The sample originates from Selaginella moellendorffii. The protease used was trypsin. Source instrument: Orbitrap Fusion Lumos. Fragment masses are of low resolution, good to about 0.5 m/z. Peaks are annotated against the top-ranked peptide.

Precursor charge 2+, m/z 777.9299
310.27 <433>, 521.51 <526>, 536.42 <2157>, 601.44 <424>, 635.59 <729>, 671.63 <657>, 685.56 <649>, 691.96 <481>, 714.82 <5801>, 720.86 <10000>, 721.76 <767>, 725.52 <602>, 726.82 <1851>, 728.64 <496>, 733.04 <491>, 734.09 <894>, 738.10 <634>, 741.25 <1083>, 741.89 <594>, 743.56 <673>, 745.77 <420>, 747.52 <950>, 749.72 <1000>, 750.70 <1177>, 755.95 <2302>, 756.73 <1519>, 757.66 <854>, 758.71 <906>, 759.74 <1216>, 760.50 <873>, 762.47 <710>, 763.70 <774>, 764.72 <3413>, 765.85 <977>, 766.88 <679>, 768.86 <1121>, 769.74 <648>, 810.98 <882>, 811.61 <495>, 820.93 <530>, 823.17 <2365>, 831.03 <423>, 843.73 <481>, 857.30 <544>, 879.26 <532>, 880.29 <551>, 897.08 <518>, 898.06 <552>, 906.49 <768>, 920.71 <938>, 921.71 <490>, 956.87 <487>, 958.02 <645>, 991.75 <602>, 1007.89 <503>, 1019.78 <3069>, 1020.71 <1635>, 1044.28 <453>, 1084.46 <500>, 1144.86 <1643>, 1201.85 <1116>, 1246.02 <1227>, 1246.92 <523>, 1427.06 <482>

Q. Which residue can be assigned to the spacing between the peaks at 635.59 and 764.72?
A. Between the peaks lies a gap of 129.13, matching glutamate (E), for which the residue mass is 129.04.

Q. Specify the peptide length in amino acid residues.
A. The peptide is 14 residues long.

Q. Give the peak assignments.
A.
310.27,y2 +YK
536.42,y4 +PE
635.59,y5 +V
764.72,y6 +E
1201.85,y10
601.44,y10 2+
685.56,y12 2+ +PA
1427.06,y13 +G
920.71,b9
1019.78,b10 +V
747.52,y6-NH3
763.70,a8
768.86,prec-H2O 2+
765.85,y6 iso1
921.71,b9 iso1
1020.71,b10 iso1

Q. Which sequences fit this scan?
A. KGPAPLNLEVPEYK
Confidence: secure